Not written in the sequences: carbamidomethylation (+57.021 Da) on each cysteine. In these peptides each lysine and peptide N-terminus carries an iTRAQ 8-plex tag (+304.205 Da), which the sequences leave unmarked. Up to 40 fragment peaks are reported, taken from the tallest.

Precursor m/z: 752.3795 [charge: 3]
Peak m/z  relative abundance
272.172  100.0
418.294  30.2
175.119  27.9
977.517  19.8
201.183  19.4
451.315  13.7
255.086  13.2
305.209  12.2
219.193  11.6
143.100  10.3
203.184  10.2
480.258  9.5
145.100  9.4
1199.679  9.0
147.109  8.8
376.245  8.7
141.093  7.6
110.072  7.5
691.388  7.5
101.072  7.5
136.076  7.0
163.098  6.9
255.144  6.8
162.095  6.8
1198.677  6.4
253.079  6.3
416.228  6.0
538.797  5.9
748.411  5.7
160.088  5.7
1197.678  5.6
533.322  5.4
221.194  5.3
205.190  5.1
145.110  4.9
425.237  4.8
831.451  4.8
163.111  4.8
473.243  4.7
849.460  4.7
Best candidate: IGTDGTQVAMVQFTDDPR (confidence 0.90)
Modified residues: only the fixed ones
Monoisotopic mass: 2254.1207 Da
Error: -1.8 ppm
Share of listed intensity explained: 47%
Cleavages seen: 7 of 17
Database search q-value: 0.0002
Organism: Homo sapiens
Residues the ladder does not order: G2-D4, V8-D16
Identified fragments: 101.072: Q immonium, 175.119: y(1), 255.144: y(2)-NH3, 272.172: y(2), 418.294: b(1), 691.388: b(4), 748.411: b(5), 831.451: b(6)-H2O, 849.460: b(6), 977.517: b(7)

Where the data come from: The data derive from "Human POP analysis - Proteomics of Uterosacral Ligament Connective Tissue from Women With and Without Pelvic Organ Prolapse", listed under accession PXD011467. Source species: Homo sapiens. Experimental condition: material: uterosacral ligament connective tissue. The protease used was trypsin. MS used: Q Exactive.